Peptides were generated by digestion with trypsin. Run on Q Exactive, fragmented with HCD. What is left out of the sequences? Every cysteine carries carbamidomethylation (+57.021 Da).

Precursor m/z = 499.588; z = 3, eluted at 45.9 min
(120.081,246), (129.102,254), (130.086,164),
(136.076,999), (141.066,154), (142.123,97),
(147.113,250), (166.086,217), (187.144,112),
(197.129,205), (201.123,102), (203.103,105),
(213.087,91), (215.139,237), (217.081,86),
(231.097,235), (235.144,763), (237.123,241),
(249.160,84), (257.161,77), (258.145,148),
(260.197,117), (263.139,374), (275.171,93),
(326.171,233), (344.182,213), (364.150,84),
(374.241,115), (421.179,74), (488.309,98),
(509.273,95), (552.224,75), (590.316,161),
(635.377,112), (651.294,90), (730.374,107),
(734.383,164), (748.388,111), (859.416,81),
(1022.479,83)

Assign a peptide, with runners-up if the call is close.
{"ITEIYEGTSQ[+0.9840]VQK": "high"}

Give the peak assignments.
147.113 [y1+]; 275.171 [y2+]; 374.241 [y3+]; 590.316 [y5+]; 748.388 [y7+]; 215.139 [b2+]; 344.182 [b3+]; 129.102 [y1-H2O+]; 130.086 [y1-NH3+]; 257.161 [y2-H2O+]; 258.145 [y2-NH3+]; 730.374 [y7-H2O+]; 859.416 [y8-H2O+]; 1022.479 [y9-H2O+]; 197.129 [b2-H2O+]; 326.171 [b3-H2O+]; 187.144 [a2+]; 203.103 [TE-CO internal]; 213.087 [TE-H2O internal]; 217.081 [SQ[+0.9840] internal]; 231.097 [TE internal]; 136.076 [imm Y]

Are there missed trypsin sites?
The peptide contains none.

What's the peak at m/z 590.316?
The m/z 590.316 peak is y5+, meaning the last 5 residues (SQVQK), charge 1+.

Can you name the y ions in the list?
y1, y2, y3, y5 and y7.